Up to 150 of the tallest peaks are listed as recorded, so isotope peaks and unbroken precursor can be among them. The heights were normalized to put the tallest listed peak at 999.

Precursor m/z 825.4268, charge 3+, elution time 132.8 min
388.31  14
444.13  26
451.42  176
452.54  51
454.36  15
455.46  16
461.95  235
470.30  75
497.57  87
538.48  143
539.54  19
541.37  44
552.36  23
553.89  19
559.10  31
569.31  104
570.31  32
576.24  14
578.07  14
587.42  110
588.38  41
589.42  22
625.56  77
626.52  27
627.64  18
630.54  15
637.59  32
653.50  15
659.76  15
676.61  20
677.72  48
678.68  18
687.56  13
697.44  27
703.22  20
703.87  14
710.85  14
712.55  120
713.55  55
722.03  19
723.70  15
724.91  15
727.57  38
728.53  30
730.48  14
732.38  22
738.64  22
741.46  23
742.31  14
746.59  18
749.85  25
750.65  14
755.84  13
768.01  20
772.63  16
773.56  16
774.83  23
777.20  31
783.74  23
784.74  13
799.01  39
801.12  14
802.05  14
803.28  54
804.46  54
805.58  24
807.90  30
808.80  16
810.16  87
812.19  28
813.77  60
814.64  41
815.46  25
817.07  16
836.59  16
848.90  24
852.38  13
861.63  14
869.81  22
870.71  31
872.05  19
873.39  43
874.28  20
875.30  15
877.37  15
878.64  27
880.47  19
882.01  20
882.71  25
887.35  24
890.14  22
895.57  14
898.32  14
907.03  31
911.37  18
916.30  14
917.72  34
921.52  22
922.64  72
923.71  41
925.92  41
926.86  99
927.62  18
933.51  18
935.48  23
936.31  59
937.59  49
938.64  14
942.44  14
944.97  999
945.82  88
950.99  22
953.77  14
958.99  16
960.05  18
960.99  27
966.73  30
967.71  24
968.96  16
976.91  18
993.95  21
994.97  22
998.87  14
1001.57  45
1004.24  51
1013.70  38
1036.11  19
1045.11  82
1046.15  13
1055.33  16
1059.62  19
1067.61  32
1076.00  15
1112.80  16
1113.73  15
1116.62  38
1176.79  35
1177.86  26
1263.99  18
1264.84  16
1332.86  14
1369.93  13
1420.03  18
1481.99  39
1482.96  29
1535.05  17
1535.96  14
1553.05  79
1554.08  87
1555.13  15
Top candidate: DDGVSIPGEYTSFLAPISSSK(tmtpro)
ID confidence: 99%
Competing matches: none in contention
PTMs: a TMTpro tag on K21
Elemental formula: C104[13C]7H173N23[15N]2O38
Theoretical neutral mass: 2473.2549 Da
Intensity explained: 41%
Organism: Homo sapiens
Neutral mass: 2473.259 Da
Order taken from the database: D1-I6, P7-L14, P16-I17
Annotation: y15++ = 944.97, y6++ = 461.95, y1+ = 451.42, y2+ = 538.48, y4+ = 712.55, b6+ = 587.42, b6-H2O+ = 569.31, y7++ = 497.57, y3+ = 625.56, y6+ = 922.64, y4+ M+1 = 713.55, y1+ M+1 = 452.54, y6+ M+1 = 923.71, b6+ M+1 = 588.38, b11-H2O+ = 1116.62, b6-H2O+ M+1 = 570.31, y3+ M+1 = 626.52, y2+ M+1 = 539.54

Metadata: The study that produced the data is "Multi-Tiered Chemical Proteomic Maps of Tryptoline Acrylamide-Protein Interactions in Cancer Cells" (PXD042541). Source organism: Homo sapiens. Sample conditions: strain: Ramos; material: cells. Protease used: trypsin. Note that fragmentation was by CID. Fragment masses are of low resolution, good to about 0.5 m/z.